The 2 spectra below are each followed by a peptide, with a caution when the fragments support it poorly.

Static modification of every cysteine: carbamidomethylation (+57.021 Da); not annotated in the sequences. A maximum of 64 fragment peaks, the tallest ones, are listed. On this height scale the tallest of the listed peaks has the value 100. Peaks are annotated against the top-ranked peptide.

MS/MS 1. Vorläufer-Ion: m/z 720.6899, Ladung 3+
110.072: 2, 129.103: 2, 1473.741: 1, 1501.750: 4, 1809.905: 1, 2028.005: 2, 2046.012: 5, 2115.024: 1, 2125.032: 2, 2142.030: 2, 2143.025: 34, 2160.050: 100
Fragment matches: {"b14-NH3": 1501.750, "b17-NH3": 1809.905, "b19": 2028.005, "parent": 2160.050}
Candidates, best first: {"(ac)-SETSRTAFGGRRAVPPNNSN": "60%"}

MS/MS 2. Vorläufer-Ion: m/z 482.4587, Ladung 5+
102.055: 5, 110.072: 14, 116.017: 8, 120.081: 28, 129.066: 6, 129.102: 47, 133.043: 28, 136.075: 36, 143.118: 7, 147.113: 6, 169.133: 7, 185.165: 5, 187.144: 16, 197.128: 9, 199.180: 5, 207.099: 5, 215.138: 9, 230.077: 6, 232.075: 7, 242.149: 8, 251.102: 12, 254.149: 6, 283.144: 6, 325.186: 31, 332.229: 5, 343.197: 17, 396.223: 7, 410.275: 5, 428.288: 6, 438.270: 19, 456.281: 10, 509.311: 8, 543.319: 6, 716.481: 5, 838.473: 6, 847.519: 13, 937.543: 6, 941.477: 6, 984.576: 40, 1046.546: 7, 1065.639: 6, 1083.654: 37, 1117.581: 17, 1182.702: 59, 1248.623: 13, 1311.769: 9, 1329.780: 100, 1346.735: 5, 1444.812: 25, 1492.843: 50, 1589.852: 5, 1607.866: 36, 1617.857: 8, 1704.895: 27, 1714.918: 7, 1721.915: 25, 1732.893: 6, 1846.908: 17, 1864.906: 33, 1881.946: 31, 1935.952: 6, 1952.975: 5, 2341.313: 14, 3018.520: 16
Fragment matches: {"imm(H)": 110.072, "imm(F)": 120.081, "b2": 129.066, "y1-H2O": 129.102, "imm(C(cam))": 133.043, "imm(Y)": 136.075, "y1": 147.113, "internal-LT-CO": 187.144, "internal-LT-H2O": 197.128, "internal-LT": 215.138, "internal-ND": 230.077, "internal-AC": 232.075, "b3": 242.149, "b4-H2O": 325.186, "y3": 332.229, "b4": 343.197, "a5": 428.288, "b5-H2O": 438.270, "b5": 456.281, "b6-H2O": 509.311, "y6": 716.481, "y7": 847.519, "y15++": 941.477, "y8": 984.576, "y9": 1083.654, "y10": 1182.702, "y11": 1329.780, "y12": 1492.843, "y13-H2O": 1589.852, "y13": 1607.866, "y14-NH3": 1704.895, "y14": 1721.915, "y15-NH3": 1864.906, "y15": 1881.946, "y16-NH3": 1935.952, "y16": 1952.975}
Candidates, best first: {"AGLTIACNDYFVVHMKQKGKK": "99%"}
Modifications: only the fixed ones
Monoisotopic mass: 2407.2504 Da
Matched intensity: 76%
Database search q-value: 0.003

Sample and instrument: The origin of the sample is Homo sapiens. Experimental condition: material: jejunum biopsy tissue; extract: peptides, guanidine HCl homogenate, acetonitrile precipitation, HLB solid phase extraction, reduced and alkylated. Digestion protocol: none (no protease). The instrument was Q Exactive.